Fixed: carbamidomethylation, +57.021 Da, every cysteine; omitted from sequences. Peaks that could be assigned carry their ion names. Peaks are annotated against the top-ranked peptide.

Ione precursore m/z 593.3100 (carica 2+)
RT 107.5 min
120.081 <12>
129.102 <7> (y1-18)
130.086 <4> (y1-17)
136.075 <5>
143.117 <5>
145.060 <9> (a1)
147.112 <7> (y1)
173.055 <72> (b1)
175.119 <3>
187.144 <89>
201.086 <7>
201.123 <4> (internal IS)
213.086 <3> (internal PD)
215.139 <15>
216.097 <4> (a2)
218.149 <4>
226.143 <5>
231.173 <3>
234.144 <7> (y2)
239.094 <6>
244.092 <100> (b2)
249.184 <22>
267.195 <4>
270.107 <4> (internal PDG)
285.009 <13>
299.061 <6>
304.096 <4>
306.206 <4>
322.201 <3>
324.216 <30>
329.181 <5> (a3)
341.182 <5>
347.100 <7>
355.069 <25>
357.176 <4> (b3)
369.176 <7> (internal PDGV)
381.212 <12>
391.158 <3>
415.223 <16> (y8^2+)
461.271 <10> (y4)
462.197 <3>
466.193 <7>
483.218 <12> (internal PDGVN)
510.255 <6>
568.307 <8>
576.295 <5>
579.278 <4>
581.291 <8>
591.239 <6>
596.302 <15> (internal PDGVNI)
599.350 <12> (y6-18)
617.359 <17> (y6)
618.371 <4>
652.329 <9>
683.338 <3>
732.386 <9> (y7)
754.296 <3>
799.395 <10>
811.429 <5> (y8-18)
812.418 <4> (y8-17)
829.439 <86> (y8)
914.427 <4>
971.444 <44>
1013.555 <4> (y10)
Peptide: [Carbamyl]-EALPDGVNISK 90%
Modified residues: carbamylation on the N-terminus | Precursor error: +1.5 ppm | Share of listed intensity explained: 51% | Source protein: DNA polymerase epsilon subunit 3 (POLE3, Q9NRF9) | Precursor neutral mass: 1184.605 Da

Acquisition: Species: Homo sapiens. Sample conditions: run type: fraction series; strain: HEK293; material: cells; dose: 250 µg peptide; fraction: 01. Proteolytic enzyme: trypsin. The technique used to fragment the peptides was HCD.